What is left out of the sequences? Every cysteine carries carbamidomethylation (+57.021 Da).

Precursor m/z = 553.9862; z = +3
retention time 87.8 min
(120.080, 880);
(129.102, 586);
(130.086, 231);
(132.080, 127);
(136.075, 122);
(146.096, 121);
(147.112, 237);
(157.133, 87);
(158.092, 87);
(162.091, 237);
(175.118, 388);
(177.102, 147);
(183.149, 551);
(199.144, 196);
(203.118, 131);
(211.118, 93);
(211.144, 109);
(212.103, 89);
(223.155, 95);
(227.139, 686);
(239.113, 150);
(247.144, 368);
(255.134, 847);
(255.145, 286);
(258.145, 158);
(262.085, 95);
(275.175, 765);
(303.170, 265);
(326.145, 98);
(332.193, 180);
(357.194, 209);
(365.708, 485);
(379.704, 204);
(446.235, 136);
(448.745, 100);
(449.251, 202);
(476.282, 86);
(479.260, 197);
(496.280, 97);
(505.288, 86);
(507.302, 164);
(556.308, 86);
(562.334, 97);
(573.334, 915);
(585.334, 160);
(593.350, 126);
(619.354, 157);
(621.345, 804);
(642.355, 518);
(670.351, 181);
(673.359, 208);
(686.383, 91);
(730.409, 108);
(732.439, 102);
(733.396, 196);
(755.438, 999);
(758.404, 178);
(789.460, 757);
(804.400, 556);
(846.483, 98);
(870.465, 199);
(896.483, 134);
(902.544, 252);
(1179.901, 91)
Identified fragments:
| m/z | ion |
|---|---|
| 175.118 | y1 +R |
| 619.354 | y5 |
| 732.439 | y6 +I |
| 789.460 | y7 +G |
| 902.544 | y8 +I |
| 507.302 | b4 |
| 621.345 | b5 +N |
| 758.404 | b6 +H |
| 379.704 | b6 2+ |
| 158.092 | y1-NH3 |
| 255.145 | y2-NH3 |
| 730.409 | y13-H2O 2+ |
| 686.383 | b12-NH3 2+ |
| 593.350 | a5 |
| 258.145 | int(GIS) |
| 326.145 | int(PNN) |
| 120.080 | imm F |
Matches:
* [Delta:H(2)C(2)]-RLPNNHIGISFIPR	leaning
Neutral mass: 1658.937 Da

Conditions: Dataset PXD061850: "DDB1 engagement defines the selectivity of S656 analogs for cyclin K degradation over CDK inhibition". Taxon: Homo sapiens. Digestion of the proteins employed trypsin. Instrument: Q Exactive HF; fragmentation: HCD.